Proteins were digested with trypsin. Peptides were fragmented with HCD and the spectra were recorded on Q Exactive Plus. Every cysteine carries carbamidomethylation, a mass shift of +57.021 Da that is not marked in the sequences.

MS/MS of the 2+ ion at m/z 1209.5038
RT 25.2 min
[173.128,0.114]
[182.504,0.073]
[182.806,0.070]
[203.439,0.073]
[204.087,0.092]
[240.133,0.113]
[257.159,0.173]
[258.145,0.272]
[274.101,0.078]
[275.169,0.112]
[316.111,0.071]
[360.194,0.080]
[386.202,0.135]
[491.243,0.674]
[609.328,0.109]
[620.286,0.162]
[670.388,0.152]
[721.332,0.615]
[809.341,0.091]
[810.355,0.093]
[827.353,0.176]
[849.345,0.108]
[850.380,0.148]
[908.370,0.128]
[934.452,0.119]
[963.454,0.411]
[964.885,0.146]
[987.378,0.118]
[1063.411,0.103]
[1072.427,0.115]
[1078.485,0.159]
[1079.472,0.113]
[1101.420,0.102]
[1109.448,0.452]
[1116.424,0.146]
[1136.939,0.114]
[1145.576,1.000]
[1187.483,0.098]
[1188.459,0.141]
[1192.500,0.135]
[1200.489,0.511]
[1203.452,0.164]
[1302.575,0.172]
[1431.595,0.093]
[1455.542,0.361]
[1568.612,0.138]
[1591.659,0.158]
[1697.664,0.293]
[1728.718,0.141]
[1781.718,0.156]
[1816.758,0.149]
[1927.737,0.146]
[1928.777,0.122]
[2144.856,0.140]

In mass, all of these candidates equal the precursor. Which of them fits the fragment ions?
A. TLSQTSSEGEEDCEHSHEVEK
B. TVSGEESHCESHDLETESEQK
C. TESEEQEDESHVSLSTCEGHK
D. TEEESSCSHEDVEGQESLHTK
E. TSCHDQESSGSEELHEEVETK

B, namely TVSGEESHCESHDLETESEQK. Looking at matched b and y ions, we get 0 for A, 23 for B, 0 for C, 0 for D and 0 for E.

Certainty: 0.99
Annotation:
275.17,y2 +QK
491.24,y4 +SE
620.29,y5 +E
721.33,y6 +T
850.38,y7 +E
963.45,y8 +L
1078.49,y9 +D
1302.58,y11 +SH
1431.60,y12 +E
1591.66,y13 +C
1728.72,y14 +H
908.37,y15^2+ +S
1109.45,y19^2+
827.35,b8
987.38,b9 +C
1116.42,b10 +E
1203.45,b11 +S
1455.54,b13 +HD
1568.61,b14 +L
1697.66,b15 +E
849.35,b15^2+
1927.74,b17 +TE
1072.43,b19^2+ +SE
257.16,y2-18
258.15,y2-17
386.20,y3-18
809.34,b8-18
1063.41,b19-18^2+
173.13,a2
1200.49,p-18^2+
274.10,int SGE
316.11,int GEE